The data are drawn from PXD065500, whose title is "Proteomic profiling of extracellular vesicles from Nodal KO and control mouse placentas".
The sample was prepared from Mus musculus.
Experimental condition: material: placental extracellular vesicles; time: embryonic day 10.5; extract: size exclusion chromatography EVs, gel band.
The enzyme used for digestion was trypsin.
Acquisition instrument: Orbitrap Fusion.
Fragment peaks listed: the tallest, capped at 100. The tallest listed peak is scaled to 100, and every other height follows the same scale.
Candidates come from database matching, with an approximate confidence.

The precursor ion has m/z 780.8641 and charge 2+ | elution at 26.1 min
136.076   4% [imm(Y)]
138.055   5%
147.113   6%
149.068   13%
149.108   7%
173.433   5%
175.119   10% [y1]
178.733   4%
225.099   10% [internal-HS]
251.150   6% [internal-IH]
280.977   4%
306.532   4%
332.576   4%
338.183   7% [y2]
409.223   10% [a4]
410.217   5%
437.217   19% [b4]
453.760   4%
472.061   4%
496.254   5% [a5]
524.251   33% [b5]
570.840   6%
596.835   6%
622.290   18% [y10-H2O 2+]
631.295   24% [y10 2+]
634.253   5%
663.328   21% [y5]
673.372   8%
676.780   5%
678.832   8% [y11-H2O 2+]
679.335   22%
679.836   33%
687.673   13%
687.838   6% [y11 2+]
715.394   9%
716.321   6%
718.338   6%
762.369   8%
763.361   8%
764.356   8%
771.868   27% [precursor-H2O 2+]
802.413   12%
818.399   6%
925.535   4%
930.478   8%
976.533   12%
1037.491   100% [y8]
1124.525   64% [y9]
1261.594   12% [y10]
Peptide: GEIHSPNYPNNYR
How sure: 99%
Chemical formula: C68H97N21O22
Precursor mass error: +1.2 ppm
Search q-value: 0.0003
Observed mass: 1559.714 Da
Order taken from the database: G1-E2, P6-Y8, P9-N11